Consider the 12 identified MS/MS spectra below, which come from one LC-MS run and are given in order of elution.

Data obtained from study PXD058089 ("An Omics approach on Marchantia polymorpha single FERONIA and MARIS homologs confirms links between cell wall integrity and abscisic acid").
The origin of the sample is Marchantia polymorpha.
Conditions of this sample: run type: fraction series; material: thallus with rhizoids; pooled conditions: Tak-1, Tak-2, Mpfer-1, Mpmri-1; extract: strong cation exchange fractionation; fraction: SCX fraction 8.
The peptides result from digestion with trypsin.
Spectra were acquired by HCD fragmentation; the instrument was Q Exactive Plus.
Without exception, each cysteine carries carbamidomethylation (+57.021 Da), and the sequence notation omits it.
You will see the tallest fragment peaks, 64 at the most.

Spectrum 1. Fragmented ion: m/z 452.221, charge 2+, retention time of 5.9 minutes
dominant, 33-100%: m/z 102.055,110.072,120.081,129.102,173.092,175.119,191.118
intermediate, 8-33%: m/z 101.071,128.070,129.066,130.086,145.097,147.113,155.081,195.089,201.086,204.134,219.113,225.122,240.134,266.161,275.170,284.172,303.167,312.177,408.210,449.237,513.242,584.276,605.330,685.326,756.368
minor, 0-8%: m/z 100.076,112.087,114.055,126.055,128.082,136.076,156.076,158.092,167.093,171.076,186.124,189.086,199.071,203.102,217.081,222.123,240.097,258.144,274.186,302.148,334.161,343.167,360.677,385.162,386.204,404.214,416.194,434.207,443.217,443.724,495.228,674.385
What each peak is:
147.113	y1
284.172	y2
513.242	y5
584.276	y6
685.326	y7
343.167	y7²⁺
756.368	y8
219.113	b2
129.102	y1-H2O
130.086	y1-NH3
266.161	y2-H2O
495.228	y5-H2O
334.161	y7-H2O²⁺
302.148	b3-H2O
191.118	a2
443.217	parent-H2O²⁺
110.072	H immonium
120.081	F immonium
First choice: FATAGGDHK
How sure: secure, 99%
PTMs: none; Calculated mass: 902.4246 Da; Share of listed intensity explained: 45%; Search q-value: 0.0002; Neutral mass: 902.427 Da

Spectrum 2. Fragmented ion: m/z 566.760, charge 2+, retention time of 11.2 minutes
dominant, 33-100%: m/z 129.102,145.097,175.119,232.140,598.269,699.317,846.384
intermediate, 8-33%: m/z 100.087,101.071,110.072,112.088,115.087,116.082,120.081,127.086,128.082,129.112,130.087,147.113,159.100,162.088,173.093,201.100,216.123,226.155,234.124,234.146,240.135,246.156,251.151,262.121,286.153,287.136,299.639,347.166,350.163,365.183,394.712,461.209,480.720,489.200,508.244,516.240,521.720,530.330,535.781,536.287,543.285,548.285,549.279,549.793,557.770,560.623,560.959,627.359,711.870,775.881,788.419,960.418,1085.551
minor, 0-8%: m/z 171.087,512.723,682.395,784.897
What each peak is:
175.119	y1
232.140	y2
347.166	y3
461.209	y4
598.269	y5
299.639	y5²⁺
699.317	y6
350.163	y6²⁺
846.384	y7
960.418	y8
480.720	y8²⁺
516.240	y9²⁺
173.093	b2
287.136	b3
145.097	a2
234.124	internal-NF-CO
262.121	internal-NF
110.072	H immonium
112.088	R-NH3 immonium
120.081	F immonium
129.112	R immonium
First choice: TANFTHNDGR
How sure: secure, 99%
PTMs: none; Calculated mass: 1131.5057 Da; Share of listed intensity explained: 49%; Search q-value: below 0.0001; Neutral mass: 1131.505 Da

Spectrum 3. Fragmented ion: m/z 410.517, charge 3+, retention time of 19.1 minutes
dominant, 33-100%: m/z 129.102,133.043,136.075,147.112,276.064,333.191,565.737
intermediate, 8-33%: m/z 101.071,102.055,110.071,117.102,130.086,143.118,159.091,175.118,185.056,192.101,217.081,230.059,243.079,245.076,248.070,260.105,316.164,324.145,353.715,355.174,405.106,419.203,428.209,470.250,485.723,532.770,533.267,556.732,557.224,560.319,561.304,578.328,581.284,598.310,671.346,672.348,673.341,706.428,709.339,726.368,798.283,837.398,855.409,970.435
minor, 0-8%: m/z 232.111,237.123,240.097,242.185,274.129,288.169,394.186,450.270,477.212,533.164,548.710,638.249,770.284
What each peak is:
147.112	y1
333.191	y2
470.250	y3
598.310	y4
726.368	y5
855.409	y6
428.209	y6²⁺
970.435	y7
485.723	y7²⁺
565.737	y8²⁺
260.105	b2
129.102	y1-H2O
130.086	y1-NH3
316.164	y2-NH3
581.284	y4-NH3
709.339	y5-NH3
355.174	y5-NH3²⁺
837.398	y6-H2O
419.203	y6-H2O²⁺
477.212	y7-NH3²⁺
556.732	y8-H2O²⁺
557.224	y8-NH3²⁺
232.111	a2
217.081	internal-DE-CO
245.076	internal-DE
248.070	internal-CD-CO
276.064	internal-CD
324.145	internal-HW
394.186	internal-QQH
405.106	internal-CDE
533.164	internal-CDEQ
101.071	Q immonium
102.055	E immonium
110.071	H immonium
133.043	C(cam) immonium
159.091	W immonium
First choice: VCDEQQHWK
How sure: secure, 99%
PTMs: only the fixed ones; Calculated mass: 1228.5295 Da; Share of listed intensity explained: 69%; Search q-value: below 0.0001; Neutral mass: 1228.529 Da

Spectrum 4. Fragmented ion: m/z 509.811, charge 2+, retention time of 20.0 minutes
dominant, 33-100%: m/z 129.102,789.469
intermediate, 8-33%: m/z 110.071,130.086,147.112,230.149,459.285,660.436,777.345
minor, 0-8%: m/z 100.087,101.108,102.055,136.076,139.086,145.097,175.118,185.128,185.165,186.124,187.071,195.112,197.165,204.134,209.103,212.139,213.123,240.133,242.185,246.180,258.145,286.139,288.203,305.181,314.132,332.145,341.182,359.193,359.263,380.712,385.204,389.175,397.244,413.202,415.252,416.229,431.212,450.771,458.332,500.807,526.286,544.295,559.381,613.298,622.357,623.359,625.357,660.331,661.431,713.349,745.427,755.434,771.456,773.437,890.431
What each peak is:
147.112	y1
246.180	y2
359.263	y3
458.332	y4
559.381	y5
789.469	y7
459.285	y8²⁺
230.149	b2
359.193	b3
773.437	b7
129.102	y1-H2O
130.086	y1-NH3
771.456	y7-H2O
450.771	y8-NH3²⁺
212.139	b2-H2O
213.123	b2-NH3
341.182	b3-H2O
755.434	b7-H2O
500.807	parent-H2O²⁺
240.133	internal-KE-H2O
258.145	internal-KE
314.132	internal-ETT-H2O
332.145	internal-ETT
415.252	internal-TTVL
431.212	internal-ETTV
101.108	K immonium
102.055	E immonium
First choice: TKETTVLVK
How sure: secure, 99%
PTMs: none; Calculated mass: 1017.6070 Da; Share of listed intensity explained: 69%; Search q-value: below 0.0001; Neutral mass: 1017.607 Da

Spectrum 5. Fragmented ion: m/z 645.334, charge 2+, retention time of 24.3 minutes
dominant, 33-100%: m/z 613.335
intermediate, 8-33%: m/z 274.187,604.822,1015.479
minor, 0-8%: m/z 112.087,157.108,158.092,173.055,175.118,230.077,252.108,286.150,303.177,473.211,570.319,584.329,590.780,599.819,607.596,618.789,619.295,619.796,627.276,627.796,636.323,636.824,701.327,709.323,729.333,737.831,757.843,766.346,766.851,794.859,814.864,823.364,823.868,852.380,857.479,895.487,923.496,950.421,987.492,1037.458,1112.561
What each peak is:
175.118	y1
303.177	y2
857.479	y7
987.492	b8
157.108	y1-H2O
158.092	y1-NH3
286.150	y2-NH3
923.496	b8-CH4SO
613.335	parent-CH4SO²⁺
636.323	parent-H2O²⁺
636.824	parent-NH3²⁺
112.087	R-NH3 immonium
First choice: RM(ox)ELIAQEQR
How sure: probable, 90%
PTMs: oxidation on M2; Calculated mass: 1288.6558 Da; Share of listed intensity explained: 59%; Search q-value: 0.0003; Neutral mass: 1288.653 Da

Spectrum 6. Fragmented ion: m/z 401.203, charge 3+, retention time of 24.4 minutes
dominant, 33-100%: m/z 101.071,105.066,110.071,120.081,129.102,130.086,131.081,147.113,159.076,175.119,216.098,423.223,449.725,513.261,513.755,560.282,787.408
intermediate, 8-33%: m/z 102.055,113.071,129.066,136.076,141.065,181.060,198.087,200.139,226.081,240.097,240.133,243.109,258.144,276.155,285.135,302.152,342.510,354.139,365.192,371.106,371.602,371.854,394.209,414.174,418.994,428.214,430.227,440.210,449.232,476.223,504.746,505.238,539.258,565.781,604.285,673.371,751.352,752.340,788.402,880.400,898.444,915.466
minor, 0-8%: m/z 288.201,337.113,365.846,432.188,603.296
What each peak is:
147.113	y1
276.155	y2
423.223	y3
560.282	y4
673.371	y5
787.408	y6
394.209	y6²⁺
915.466	y7
565.781	y9²⁺
159.076	b2
129.102	y1-H2O
130.086	y1-NH3
258.144	y2-H2O
898.444	y7-NH3
449.232	y7-H2O²⁺
449.725	y7-NH3²⁺
513.261	y8-H2O²⁺
513.755	y8-NH3²⁺
141.065	b2-H2O
131.081	a2
198.087	internal-SQ-H2O
216.098	internal-SQ
243.109	internal-QN
285.135	internal-HF
365.192	internal-NIH
414.174	internal-HFE
101.071	Q immonium
102.055	E immonium
110.071	H immonium
120.081	F immonium
First choice: ASQQNIHFEK
How sure: secure, 99%
PTMs: none; Calculated mass: 1200.5887 Da; Share of listed intensity explained: 69%; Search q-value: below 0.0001; Neutral mass: 1200.587 Da

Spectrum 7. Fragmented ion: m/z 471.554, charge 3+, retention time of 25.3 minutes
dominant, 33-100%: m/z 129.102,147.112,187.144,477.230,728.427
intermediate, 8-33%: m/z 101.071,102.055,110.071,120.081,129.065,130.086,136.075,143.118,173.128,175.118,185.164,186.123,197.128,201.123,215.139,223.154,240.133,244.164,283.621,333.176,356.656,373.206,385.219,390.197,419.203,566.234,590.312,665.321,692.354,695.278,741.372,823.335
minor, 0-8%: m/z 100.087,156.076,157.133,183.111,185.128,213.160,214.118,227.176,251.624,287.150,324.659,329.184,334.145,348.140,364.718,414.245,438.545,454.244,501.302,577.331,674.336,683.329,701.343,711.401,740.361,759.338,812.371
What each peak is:
147.112	y1
333.176	y3
390.197	y4
477.230	y5
590.312	y6
419.203	b3
566.234	b4
283.621	b4²⁺
695.278	b5
348.140	b5²⁺
823.335	b6
129.102	y1-H2O
130.086	y1-NH3
701.343	y7-NH3
287.150	b2-NH3
759.338	b6-CH4SO
101.071	Q immonium
102.055	E immonium
120.081	F immonium
First choice: FRDM(ox)EQLSGGEK
How sure: secure, 99%
PTMs: oxidation on M4; Calculated mass: 1411.6402 Da; Share of listed intensity explained: 45%; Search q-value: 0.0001; Neutral mass: 1411.640 Da
Likely also present: TLNLKPEK (2+, m/z 471.78): b2 215.139, b3 329.184, y3 373.206, y4 501.302, y6 728.427

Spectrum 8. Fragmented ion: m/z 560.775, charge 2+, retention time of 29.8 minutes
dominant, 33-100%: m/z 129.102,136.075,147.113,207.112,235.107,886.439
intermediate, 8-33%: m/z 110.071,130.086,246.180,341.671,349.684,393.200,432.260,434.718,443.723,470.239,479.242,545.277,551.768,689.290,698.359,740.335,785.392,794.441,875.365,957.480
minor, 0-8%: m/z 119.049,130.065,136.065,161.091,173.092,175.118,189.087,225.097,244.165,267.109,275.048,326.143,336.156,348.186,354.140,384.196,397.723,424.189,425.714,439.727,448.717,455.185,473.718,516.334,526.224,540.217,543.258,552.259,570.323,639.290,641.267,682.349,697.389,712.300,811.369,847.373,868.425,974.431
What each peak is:
147.113	y1
246.180	y2
432.260	y3
698.359	y5
349.684	y5²⁺
785.392	y6
393.200	y6²⁺
886.439	y7
443.723	y7²⁺
957.480	y8
479.242	y8²⁺
235.107	b2
336.156	b3
689.290	b6
875.365	b7
974.431	b8
129.102	y1-H2O
130.086	y1-NH3
384.196	y6-H2O²⁺
868.425	y7-H2O
434.718	y7-H2O²⁺
470.239	y8-H2O²⁺
207.112	a2
847.373	a7
551.768	parent-H2O²⁺
552.259	parent-NH3²⁺
161.091	internal-TS-CO
173.092	internal-AT
189.087	internal-TS
225.097	internal-SH
267.109	internal-HE
326.143	internal-TSH
354.140	internal-SHE
455.185	internal-TSHE
540.217	internal-SHEW
110.071	H immonium
136.075	Y immonium
First choice: YATSHEWVK
How sure: secure, 99%
PTMs: none; Calculated mass: 1119.5349 Da; Share of listed intensity explained: 82%; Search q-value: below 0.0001; Neutral mass: 1119.535 Da

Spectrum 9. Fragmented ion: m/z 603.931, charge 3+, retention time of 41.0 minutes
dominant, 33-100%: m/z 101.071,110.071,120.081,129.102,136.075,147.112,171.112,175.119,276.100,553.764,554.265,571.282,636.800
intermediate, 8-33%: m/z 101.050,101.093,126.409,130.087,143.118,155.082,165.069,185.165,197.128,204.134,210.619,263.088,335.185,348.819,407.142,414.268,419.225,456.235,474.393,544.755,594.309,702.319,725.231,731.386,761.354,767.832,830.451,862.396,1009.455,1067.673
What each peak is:
147.112	y1
204.134	y2
419.225	y4
335.185	y6²⁺
456.235	y9²⁺
571.282	y11²⁺
636.800	y12²⁺
702.319	y13²⁺
767.832	y14²⁺
276.100	b2
407.142	b3
129.102	y1-H2O
130.087	y1-NH3
101.071	Q immonium
110.071	H immonium
First choice: M(ox)QMMMTEGGQHLSQGK
How sure: probable, 95%
PTMs: oxidation on M1; Calculated mass: 1808.7678 Da; Share of listed intensity explained: 41%; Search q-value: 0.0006; Neutral mass: 1808.771 Da

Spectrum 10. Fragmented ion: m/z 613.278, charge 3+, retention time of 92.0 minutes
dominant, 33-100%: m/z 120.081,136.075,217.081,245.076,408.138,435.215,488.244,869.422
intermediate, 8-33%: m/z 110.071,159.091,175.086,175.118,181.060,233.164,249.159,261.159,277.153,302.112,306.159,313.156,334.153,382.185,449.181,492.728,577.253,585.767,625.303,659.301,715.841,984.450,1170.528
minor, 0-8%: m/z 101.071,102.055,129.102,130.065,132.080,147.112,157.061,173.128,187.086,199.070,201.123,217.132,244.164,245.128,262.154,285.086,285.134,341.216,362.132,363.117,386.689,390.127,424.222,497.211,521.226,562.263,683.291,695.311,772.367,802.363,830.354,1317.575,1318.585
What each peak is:
175.118	y1
488.244	y4
625.303	y5
313.156	y5²⁺
772.367	y6
386.689	y6²⁺
869.422	y7
435.215	y7²⁺
984.450	y8
492.728	y8²⁺
1170.528	y9
585.767	y9²⁺
659.301	y10²⁺
715.841	y11²⁺
245.076	b2
408.138	b3
521.226	b4
577.253	y9-NH3²⁺
390.127	b3-H2O
217.081	a2
217.132	internal-PF-CO
233.164	internal-LF-CO
245.128	internal-PF
249.159	internal-YL-CO
261.159	internal-LF
277.153	internal-YL
285.134	internal-FH
302.112	internal-WD
306.159	internal-FW-CO
334.153	internal-FW
382.185	internal-PFH
424.222	internal-YLF
449.181	internal-FWD
497.211	internal-DPFH
562.263	internal-LFWD
695.311	internal-PFHPTD
102.055	E immonium
110.071	H immonium
120.081	F immonium
136.075	Y immonium
159.091	W immonium
First choice: DEYLFWDPFHPTDR
How sure: secure, 99%
PTMs: none; Calculated mass: 1836.8107 Da; Share of listed intensity explained: 90%; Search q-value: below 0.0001; Neutral mass: 1836.812 Da

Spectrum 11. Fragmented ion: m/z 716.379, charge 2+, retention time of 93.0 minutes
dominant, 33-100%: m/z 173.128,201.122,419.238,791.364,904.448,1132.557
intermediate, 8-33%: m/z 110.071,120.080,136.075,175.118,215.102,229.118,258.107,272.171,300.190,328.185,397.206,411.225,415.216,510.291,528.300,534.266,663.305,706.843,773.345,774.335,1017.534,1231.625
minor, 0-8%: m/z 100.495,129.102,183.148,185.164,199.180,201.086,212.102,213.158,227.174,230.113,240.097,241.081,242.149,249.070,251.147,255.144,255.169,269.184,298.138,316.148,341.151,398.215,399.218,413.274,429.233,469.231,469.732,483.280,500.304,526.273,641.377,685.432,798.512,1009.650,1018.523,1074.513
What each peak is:
175.118	y1
272.171	y2
419.238	y3
534.266	y4
663.305	y5
791.364	y6
904.448	y7
1017.534	y8
1132.557	y9
1231.625	y10
201.122	b2
300.190	b3
415.216	b4
528.300	b5
255.144	y2-NH3
774.335	y6-NH3
397.206	b4-H2O
510.291	b5-H2O
173.128	a2
500.304	a5
185.164	internal-LV-CO
199.180	internal-LI-CO
213.158	internal-LV
215.102	internal-VD
227.174	internal-LI
229.118	internal-DL
230.113	internal-QE-CO
240.097	internal-QE-H2O
242.149	internal-IQ
258.107	internal-QE
328.185	internal-LVD
120.080	F immonium
First choice: SLVDLIQEDFPR
How sure: secure, 99%
PTMs: none; Calculated mass: 1430.7405 Da; Share of listed intensity explained: 82%; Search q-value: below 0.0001; Neutral mass: 1430.743 Da

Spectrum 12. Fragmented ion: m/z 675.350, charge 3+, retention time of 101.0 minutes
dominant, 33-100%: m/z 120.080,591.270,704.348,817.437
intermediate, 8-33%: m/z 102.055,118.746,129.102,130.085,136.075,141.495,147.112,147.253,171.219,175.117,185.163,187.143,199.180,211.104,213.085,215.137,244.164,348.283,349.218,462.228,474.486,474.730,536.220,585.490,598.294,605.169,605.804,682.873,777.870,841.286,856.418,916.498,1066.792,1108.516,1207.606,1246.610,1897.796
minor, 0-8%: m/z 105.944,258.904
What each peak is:
175.117	y1
462.228	y4
591.270	y5
704.348	y6
817.437	y7
916.498	y8
215.137	b2
1108.516	b10
1207.606	b11
187.143	a2
102.055	E immonium
120.080	F immonium
First choice: TLTEMGITNFVILEATDR
How sure: probable, 90%
PTMs: none; Calculated mass: 2023.0296 Da; Share of listed intensity explained: 57%; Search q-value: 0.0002; Neutral mass: 2023.028 Da